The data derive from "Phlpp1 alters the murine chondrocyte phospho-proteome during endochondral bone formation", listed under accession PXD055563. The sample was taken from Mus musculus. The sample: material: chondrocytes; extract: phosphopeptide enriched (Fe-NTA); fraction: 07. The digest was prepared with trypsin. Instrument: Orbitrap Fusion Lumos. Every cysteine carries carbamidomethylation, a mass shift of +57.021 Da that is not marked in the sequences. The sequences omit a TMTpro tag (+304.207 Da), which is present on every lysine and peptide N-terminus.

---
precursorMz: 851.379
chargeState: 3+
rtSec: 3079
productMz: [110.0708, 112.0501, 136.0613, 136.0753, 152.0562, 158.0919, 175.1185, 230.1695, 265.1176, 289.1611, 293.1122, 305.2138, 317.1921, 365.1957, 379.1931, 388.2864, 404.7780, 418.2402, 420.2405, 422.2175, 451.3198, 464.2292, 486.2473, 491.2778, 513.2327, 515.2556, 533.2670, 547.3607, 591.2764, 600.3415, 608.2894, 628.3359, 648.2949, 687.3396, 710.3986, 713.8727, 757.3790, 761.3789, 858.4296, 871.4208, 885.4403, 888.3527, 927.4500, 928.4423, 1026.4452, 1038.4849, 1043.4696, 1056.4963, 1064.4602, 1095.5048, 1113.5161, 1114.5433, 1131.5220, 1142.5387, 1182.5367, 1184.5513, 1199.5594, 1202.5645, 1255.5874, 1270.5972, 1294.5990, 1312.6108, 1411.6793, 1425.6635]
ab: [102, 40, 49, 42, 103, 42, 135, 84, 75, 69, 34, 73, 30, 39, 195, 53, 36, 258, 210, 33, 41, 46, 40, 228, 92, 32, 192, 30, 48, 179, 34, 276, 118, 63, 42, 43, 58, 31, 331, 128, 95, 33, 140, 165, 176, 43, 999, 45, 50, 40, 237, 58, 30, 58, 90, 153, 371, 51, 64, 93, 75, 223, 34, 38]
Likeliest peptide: DAHENGDVGAAGES(ph)PLDDTAAR 99%
Monoisotopic mass: 2551.1149 Da
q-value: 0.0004
Taxon: Mus musculus
Residues whose order the peaks leave open: A11-S14
Assigned peaks: {"110.0708": "imm. H", "158.0919": "y1-NH3", "175.1185": "y1", "305.2138": "whole tag", "317.1921": "y3", "379.1931": "b4^2+", "418.2402": "y4", "420.2405": "b1", "464.2292": "y9-H3PO4^2+", "491.2778": "b2", "513.2327": "b7-H2O^2+", "515.2556": "y5-H2O", "533.2670": "y5", "591.2764": "b9-H2O^2+", "600.3415": "a3", "628.3359": "b3", "648.2949": "y6", "757.3790": "b4", "761.3789": "y7", "858.4296": "y8", "871.4208": "b5", "927.4500": "y9-H3PO4", "928.4423": "b6", "1026.4452": "b7-NH3", "1043.4696": "b7", "1056.4963": "y10-H3PO4", "1113.5161": "y11-H3PO4", "1114.5433": "a8", "1142.5387": "b8", "1182.5367": "b9-NH3", "1184.5513": "y12-H3PO4", "1199.5594": "b9", "1255.5874": "y13-H3PO4", "1270.5972": "b10", "1312.6108": "y14-H3PO4", "1411.6793": "y15-H3PO4"}